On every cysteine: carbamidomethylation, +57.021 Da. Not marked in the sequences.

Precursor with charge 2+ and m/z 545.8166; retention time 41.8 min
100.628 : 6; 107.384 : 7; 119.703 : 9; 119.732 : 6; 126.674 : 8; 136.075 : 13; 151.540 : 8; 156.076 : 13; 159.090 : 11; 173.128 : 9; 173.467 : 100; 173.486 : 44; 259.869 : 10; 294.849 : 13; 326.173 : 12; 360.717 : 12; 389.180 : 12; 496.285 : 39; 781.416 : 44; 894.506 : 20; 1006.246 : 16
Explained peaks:
y1: 156.076
internal-PLD: 326.173
b5: 496.285
y7: 781.416
y8: 894.506
Peptide: VPLDAVQLVH 0.85
Calculated monoisotopic mass: 1089.6182 Da
Matched intensity: 31%
Bond coverage: 4 of 9
Organism: Schizosaccharomyces japonicus
Cleavage: one end was not made by the enzyme
Stretches of unproven order: V1-P2, D4-A5, V6-V9

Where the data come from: Source organism: Schizosaccharomyces japonicus. Sample conditions: material: vegetative cells; genotype: parental strain (untagged); treatment: no bait (parental control); extract: streptavidin enrichment of biotinylated proteins. The digestion used trypsin. Run on Orbitrap Fusion, fragmented with HCD.